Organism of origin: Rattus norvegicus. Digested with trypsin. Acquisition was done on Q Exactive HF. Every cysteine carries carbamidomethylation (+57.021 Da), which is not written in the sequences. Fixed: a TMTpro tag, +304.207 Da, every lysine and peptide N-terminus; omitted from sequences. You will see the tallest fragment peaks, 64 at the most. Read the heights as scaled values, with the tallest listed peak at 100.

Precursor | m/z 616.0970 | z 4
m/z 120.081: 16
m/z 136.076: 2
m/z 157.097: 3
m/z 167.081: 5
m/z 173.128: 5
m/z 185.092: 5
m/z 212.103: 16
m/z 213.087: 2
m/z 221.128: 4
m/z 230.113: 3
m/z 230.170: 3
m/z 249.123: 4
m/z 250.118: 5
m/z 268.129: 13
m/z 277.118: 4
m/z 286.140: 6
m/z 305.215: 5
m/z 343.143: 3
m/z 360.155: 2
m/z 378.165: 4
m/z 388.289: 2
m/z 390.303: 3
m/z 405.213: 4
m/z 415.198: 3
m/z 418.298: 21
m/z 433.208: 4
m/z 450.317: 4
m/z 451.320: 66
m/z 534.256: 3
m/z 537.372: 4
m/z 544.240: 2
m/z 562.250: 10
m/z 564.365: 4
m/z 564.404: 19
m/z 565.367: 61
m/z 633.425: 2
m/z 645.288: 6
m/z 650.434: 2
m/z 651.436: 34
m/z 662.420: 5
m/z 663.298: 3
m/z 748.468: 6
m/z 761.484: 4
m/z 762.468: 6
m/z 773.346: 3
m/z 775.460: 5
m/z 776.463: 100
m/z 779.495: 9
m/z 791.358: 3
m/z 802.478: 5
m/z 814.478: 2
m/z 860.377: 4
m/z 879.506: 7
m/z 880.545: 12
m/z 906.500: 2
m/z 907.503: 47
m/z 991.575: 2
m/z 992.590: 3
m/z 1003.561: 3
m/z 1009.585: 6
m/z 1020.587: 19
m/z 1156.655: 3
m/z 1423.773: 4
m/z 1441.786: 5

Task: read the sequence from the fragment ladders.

Precursor m/z 616.0970 at 4+ works out to 2460.359 Da neutral mass.

The y ions, taken from the C-terminus, build up from water plus a proton (19.018):
y1 451.320: +432.302 = K(+304.21)
y2 564.404: +113.084 = L/I
y3 651.436: +87.032 = S
y4 779.495: +128.059 = Q
y5 880.545: +101.050 = T
y6 1009.585: +129.040 = E
y7 1156.655: +147.070 = F
y(n) 1441.786: +285.131 = a gap consistent with E + R, or V + W
From the final y ion to the full peptide (MH+): 1019.58 = a gap, left open

b series, N-terminal residue first, counted from a proton (1.007):
b1 418.298: +417.291 = L/I with the terminal +304.21
b2 565.367: +147.069 = F
b3 662.420: +97.053 = P
b4 776.463: +114.043 = N
b5 907.503: +131.040 = M
b6 1020.587: +113.084 = L/I

Result: LFPNML<gap 285.131>FETQSLK, incomplete where a mass is shown. Any L could be I.

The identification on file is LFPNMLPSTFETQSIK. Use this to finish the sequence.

The gap of 285.131 is PST, calculated 285.132.
The whole peptide comes to 2460.358 Da, against 2460.359 measured.

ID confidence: 99%
Marked peaks: 451.32 -> y1 +K; 564.40 -> y2 +I; 651.44 -> y3 +S; 779.50 -> y4 +Q; 880.55 -> y5 +T; 1009.59 -> y6 +E; 1156.66 -> y7 +F; 1441.79 -> y10 +PST; 418.30 -> b1 +L; 565.37 -> b2 +F; 662.42 -> b3 +P; 776.46 -> b4 +N; 907.50 -> b5 +M; 1020.59 -> b6 +L; 633.43 -> y3-H2O; 761.48 -> y4-H2O; 762.47 -> y4-NH3; 991.58 -> y6-H2O; 1423.77 -> y10-H2O; 1003.56 -> b6-NH3; 390.30 -> a1; 537.37 -> a2; 748.47 -> a4; 879.51 -> a5; 992.59 -> a6; 157.10 -> internal PS-CO; 167.08 -> internal PS-H2O; 185.09 -> internal PS; 212.10 -> internal PN; 221.13 -> internal TF-CO; 230.11 -> internal TQ; 249.12 -> internal TF; 268.13 -> internal PST-H2O; 277.12 -> internal FE; 286.14 -> internal PST; 343.14 -> internal PNM; 360.16 -> internal TFE-H2O; 378.17 -> internal TFE; 433.21 -> internal PSTF; 562.25 -> internal PSTFE; 663.30 -> internal PSTFET; 120.08 -> Imm-F; 305.22 -> intact tag